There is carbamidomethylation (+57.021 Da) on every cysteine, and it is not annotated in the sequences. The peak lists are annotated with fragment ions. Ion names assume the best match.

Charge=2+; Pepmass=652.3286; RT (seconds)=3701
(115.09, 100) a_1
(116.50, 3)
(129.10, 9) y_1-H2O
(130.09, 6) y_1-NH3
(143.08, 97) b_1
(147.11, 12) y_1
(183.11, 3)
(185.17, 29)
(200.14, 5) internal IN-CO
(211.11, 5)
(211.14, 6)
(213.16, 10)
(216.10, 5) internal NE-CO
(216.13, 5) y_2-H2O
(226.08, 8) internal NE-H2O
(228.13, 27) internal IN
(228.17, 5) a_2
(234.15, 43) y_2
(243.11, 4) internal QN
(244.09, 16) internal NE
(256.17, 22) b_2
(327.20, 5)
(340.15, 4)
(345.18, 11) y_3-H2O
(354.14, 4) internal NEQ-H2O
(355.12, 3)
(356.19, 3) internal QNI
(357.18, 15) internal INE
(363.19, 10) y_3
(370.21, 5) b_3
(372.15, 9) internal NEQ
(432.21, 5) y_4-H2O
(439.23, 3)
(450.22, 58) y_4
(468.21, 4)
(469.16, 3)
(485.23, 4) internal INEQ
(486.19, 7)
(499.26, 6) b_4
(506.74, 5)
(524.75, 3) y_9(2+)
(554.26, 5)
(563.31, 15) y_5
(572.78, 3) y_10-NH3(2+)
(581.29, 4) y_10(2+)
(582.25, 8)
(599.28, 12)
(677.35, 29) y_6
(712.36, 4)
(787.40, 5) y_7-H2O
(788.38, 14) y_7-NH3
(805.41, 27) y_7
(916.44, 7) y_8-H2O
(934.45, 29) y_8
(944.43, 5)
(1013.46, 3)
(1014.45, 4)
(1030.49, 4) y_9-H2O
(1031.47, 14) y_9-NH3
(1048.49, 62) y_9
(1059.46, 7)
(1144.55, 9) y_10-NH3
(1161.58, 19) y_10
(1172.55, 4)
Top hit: [+43.0058]-VINEQNISESK (0.80)
Precursor neutral mass: 1302.643 Da

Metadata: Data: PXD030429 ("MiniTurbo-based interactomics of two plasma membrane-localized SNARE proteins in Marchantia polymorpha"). The sample was sourced from Marchantia polymorpha. The proteins were cleaved with trypsin. Peptides were fragmented with HCD and the spectra were recorded on Q Exactive.